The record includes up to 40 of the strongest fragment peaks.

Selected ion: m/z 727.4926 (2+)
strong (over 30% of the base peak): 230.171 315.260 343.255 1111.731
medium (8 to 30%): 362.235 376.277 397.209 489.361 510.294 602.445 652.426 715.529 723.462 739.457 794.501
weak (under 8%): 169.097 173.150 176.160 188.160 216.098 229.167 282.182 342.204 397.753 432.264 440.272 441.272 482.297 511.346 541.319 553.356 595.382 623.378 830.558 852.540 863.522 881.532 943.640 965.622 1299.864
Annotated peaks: intact tag = 230.17 | b1 = 343.26 | a1 = 315.26 | y8 = 1111.73 | y1 = 376.28 | y2 = 489.36 | y4 = 715.53 | internal PALD = 397.21 | y3 = 602.45 | b5 = 739.46 | internal PALDL = 510.29 | internal PA = 169.10 | internal PALDLL = 623.38 | y5 = 830.56 | b6 = 852.54 | b7 = 965.62 | b3 = 511.35 | internal PAL = 282.18 | y6 = 943.64 | internal LDL = 342.20
Proposed peptide: (+229.16)-IPALDLLIK(+229.16) (confidence 99%)
Elemental formula: C64[13C]8H126N12[15N]2O16 | Calculated mass: 1452.9685 Da | Backbone bonds with an ion: 7 of 8 | From protein: DNA-dependent protein kinase catalytic subunit (PRKDC, P78527) | Position in protein: 125-133 | Organism: Homo sapiens

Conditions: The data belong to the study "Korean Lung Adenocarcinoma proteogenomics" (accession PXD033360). The origin of the sample is Homo sapiens. Conditions of this sample: material: lung tissue; clinical group: never-smoker lung adenocarcinoma without EGFR or ALK alteration; extract: tryptic peptides, high-pH reversed-phase fraction, global proteome; fraction: 5. The proteins had been digested by trypsin. Setup: Q Exactive, HCD.